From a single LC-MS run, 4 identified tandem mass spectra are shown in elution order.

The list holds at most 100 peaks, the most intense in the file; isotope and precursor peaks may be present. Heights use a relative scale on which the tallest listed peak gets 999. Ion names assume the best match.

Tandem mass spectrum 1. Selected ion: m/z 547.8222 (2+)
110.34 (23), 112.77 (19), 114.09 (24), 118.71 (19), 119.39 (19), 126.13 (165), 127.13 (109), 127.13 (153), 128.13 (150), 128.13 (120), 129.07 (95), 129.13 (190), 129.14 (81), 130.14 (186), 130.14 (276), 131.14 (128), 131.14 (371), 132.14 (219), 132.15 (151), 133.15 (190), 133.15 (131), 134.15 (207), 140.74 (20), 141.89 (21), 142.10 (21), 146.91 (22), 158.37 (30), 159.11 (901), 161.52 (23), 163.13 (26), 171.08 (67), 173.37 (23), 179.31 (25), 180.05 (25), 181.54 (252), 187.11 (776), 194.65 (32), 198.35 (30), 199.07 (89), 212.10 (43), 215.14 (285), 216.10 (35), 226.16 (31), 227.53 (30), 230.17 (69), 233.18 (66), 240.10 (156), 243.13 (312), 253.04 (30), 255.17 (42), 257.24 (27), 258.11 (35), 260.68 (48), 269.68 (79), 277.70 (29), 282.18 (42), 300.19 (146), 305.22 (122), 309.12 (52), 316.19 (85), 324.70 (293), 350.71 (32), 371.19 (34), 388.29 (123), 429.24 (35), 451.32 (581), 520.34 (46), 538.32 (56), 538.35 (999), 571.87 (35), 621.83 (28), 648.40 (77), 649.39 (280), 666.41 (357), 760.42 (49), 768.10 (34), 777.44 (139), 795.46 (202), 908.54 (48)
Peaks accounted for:
451.32  y1 +K(+304.21)
538.35  y2 +S
666.41  y3 +Q
795.46  y4 +E
908.54  y5 +L
187.11  b2 +SV
300.19  b3 +L
429.24  b4 +E
520.34  y2-H2O
648.40  y3-H2O
649.39  y3-NH3
777.44  y4-H2O
282.18  b3-H2O
159.11  a2
215.14  int LE-CO
216.10  int QS
240.10  int EQ-H2O
243.13  int LE
258.11  int EQ
371.19  int LEQ
305.22  cleaved tag
126.13  tag reporter
127.13  tag reporter
127.13  tag reporter
128.13  tag reporter
128.13  tag reporter
129.13  tag reporter
129.14  tag reporter
130.14  tag reporter
130.14  tag reporter
131.14  tag reporter
131.14  tag reporter
132.14  tag reporter
132.15  tag reporter
133.15  tag reporter
133.15  tag reporter
134.15  tag reporter
Best hit: SVLEQSK(+304.21), very strong, 98%
Molecular formula: C41[13C]7H84N10[15N]2O16
Error: -0.5 ppm
Intensity explained: 79%

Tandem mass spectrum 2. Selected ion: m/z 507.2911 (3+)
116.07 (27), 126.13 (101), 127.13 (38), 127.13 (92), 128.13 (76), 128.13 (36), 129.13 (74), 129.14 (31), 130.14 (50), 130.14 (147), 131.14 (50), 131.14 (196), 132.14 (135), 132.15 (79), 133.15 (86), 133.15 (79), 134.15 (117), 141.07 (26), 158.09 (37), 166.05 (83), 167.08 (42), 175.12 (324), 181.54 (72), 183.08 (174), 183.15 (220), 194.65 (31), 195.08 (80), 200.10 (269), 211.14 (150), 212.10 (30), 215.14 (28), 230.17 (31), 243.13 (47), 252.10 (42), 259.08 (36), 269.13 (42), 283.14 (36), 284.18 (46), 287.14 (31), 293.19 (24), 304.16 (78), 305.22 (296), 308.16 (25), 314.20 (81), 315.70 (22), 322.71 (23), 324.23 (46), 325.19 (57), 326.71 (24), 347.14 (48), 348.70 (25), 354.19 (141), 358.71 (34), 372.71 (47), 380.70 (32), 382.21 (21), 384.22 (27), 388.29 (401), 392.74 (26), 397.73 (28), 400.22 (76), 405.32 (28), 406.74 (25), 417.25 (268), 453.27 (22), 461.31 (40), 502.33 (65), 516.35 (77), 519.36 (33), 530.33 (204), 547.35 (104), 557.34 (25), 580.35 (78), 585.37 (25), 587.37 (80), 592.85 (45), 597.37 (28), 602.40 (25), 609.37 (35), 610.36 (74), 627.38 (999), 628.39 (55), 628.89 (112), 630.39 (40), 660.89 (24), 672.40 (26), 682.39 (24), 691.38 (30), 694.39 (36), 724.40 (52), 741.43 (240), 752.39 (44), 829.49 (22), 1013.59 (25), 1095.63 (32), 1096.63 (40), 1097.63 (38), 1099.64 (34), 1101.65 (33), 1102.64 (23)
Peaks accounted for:
175.12  y1 +R
304.16  y2 +E
417.25  y3 +L
530.33  y4 +I
627.38  y5 +P
314.20  y5++
741.43  y6 +N
587.37  y7++ +K(+304.21)
660.89  y8++ +M(+15.99)
200.10  b2 +AQ
347.14  b3 +M(+15.99)
158.09  y1-NH3
287.14  y2-NH3
400.22  y3-NH3
609.37  y5-H2O
610.36  y5-NH3
724.40  y6-NH3
628.89  y8-CH4SO++
183.08  b2-NH3
283.14  b3-CH4SO
829.49  b5-CH4SO
183.15  int PI-CO
211.14  int PI
212.10  int NP
215.14  int LE-CO
243.13  int LE
324.23  int PIL
325.19  int NPI
453.27  int PILE
519.36  int K(+304.21)N-CO
547.35  int K(+304.21)N
580.35  int M(+15.99)K(+304.21)
694.39  int M(+15.99)K(+304.21)N
305.22  cleaved tag
126.13  tag reporter
127.13  tag reporter
127.13  tag reporter
128.13  tag reporter
128.13  tag reporter
129.13  tag reporter
129.14  tag reporter
130.14  tag reporter
130.14  tag reporter
131.14  tag reporter
131.14  tag reporter
132.14  tag reporter
132.15  tag reporter
133.15  tag reporter
133.15  tag reporter
134.15  tag reporter
628.39  y5 13C
Best hit: AQM(+15.99)K(+304.21)NPILER, very strong, 99%
Molecular formula: C59[13C]7H115N17[15N]2O19S
Error: +0.1 ppm
Intensity explained: 72%

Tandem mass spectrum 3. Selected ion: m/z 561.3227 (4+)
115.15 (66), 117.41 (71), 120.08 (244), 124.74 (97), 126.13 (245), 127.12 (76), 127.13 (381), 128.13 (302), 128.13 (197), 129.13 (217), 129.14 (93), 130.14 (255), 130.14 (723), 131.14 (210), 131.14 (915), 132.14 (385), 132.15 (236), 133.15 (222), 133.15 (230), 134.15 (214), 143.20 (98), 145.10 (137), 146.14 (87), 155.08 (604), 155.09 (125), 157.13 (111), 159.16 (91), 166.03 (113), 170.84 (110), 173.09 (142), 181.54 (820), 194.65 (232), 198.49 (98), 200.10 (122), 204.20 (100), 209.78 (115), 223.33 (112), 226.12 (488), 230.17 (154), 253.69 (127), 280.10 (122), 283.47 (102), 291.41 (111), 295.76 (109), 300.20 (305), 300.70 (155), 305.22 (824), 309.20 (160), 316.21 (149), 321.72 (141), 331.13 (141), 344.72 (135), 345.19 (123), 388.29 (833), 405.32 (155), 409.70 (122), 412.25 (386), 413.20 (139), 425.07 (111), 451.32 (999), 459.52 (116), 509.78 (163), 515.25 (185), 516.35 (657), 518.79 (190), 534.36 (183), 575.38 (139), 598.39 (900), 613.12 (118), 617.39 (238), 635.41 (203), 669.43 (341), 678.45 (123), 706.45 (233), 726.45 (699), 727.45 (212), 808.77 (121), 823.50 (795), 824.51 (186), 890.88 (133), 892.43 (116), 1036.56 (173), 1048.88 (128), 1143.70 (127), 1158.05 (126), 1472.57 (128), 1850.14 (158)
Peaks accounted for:
451.32  y1 +K(+304.21)
598.39  y2 +F
669.43  y3 +A
726.45  y4 +G
823.50  y5 +P
412.25  y5++
534.36  b2 +K(+304.21)T
635.41  b3 +T
706.45  b4 +A
1036.56  b8
518.79  b8++
516.35  b2-H2O
617.39  b3-H2O
309.20  b3-H2O++
344.72  b4-H2O++
509.78  b8-H2O++
405.32  a1
678.45  a4
145.10  int TA-CO
155.08  int PG
173.09  int TA
200.10  int AQ
226.12  int APG
331.13  int ASGD
120.08  imm F
305.22  cleaved tag
126.13  tag reporter
127.12  tag reporter
127.13  tag reporter
128.13  tag reporter
128.13  tag reporter
129.13  tag reporter
129.14  tag reporter
130.14  tag reporter
130.14  tag reporter
131.14  tag reporter
131.14  tag reporter
132.14  tag reporter
132.15  tag reporter
133.15  tag reporter
133.15  tag reporter
134.15  tag reporter
727.45  y4 13C
824.51  y5 13C
Best hit: K(+304.21)TTAASGDLAQAPGAFK(+304.21), very strong, 98%
Molecular formula: C87[13C]14H166N22[15N]4O30
Error: +0.1 ppm
Intensity explained: 68%

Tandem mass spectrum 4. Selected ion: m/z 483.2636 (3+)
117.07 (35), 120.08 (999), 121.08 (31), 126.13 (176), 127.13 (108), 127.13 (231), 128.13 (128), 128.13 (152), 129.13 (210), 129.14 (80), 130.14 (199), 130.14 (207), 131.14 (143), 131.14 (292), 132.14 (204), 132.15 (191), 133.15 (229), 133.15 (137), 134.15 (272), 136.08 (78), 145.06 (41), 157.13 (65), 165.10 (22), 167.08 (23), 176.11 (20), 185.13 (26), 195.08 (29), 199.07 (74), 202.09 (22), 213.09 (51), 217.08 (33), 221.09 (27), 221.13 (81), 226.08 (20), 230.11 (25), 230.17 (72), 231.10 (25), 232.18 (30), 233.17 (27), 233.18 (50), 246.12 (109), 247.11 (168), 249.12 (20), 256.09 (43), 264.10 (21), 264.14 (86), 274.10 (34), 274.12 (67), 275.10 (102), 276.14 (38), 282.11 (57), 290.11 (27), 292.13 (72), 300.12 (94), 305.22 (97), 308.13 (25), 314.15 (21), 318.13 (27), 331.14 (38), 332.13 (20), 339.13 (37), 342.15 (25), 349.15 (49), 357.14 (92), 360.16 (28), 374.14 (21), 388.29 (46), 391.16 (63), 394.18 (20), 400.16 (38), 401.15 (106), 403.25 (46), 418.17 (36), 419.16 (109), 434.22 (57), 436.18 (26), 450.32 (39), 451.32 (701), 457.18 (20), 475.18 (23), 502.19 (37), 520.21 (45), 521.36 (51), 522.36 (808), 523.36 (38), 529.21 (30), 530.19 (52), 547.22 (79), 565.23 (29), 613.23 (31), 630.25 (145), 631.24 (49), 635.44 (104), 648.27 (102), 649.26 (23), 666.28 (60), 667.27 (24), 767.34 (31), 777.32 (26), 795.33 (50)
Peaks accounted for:
451.32  y1 +K(+304.21)
522.36  y2 +A
635.44  y3 +L
292.13  b2 +QY
349.15  b3 +G
436.18  b4 +S
565.23  b5 +E
666.28  b6 +T
274.12  b2-H2O
275.10  b2-NH3
331.14  b3-H2O
332.13  b3-NH3
418.17  b4-H2O
419.16  b4-NH3
547.22  b5-H2O
648.27  b6-H2O
795.33  b7-H2O
264.14  a2
117.07  int GS-CO
145.06  int GS
157.13  int LA-CO
185.13  int LA
199.07  int SE-H2O
213.09  int ET-H2O
217.08  int SE
221.09  int YG
221.13  int TF-CO
231.10  int ET
249.12  int TF
256.09  int GSE-H2O
274.10  int GSE
290.11  int YGS-H2O
300.12  int SET-H2O
308.13  int YGS
318.13  int SET
120.08  imm F
136.08  imm Y
305.22  cleaved tag
126.13  tag reporter
127.13  tag reporter
127.13  tag reporter
128.13  tag reporter
128.13  tag reporter
129.13  tag reporter
129.14  tag reporter
130.14  tag reporter
130.14  tag reporter
131.14  tag reporter
131.14  tag reporter
132.14  tag reporter
132.15  tag reporter
133.15  tag reporter
133.15  tag reporter
134.15  tag reporter
121.08  imm F 13C
523.36  y2 13C
667.27  b6 13C
Best hit: QYGSETFLAK(+304.21), very strong, 99%
Molecular formula: C60[13C]7H103N13[15N]2O20
Error: +0.7 ppm
Intensity explained: 79%

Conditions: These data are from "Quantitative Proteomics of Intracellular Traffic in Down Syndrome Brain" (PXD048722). The sample was sourced from Mus musculus. The study asks whether chronic fluoxetine treatment in young adulthood changes the synaptic proteome of the cerebral cortex in the Ts65Dn Down syndrome mouse model compared with euploid littermates. Male trisomic and euploid mice received fluoxetine or water from 28 to 88 days of age (4 per group), and synaptic fractions were compared by multiplexed quantitative proteomics. Enzymatic digestion was performed using trypsin. Instrument = Orbitrap Fusion.